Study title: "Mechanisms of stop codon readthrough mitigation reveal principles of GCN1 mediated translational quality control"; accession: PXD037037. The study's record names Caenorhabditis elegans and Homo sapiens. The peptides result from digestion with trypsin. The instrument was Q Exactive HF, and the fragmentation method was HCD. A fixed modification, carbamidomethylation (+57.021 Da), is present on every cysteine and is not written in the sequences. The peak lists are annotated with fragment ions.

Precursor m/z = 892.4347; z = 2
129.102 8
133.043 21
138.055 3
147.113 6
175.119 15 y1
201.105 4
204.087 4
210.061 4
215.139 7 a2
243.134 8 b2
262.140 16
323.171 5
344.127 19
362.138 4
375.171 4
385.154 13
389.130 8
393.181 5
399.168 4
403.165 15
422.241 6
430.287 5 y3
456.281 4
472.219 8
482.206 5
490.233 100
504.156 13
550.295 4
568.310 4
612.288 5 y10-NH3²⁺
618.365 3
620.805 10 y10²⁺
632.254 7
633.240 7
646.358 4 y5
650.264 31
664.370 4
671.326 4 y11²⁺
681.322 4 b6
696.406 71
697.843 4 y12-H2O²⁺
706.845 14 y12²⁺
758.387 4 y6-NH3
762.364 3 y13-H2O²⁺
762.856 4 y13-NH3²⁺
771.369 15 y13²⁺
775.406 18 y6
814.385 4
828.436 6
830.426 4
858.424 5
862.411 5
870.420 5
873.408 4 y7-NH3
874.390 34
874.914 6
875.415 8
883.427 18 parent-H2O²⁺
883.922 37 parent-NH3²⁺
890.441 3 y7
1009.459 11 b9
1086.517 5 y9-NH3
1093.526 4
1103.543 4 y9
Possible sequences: {"LEEATHNVDESERVR": "near certain, 99%"}
Modifications: none
Elemental formula: C72H118N24O29
Precursor error: +2.9 ppm
Residues whose order the peaks leave open: L1-E2, N7-V8, S11-E12, R13-V14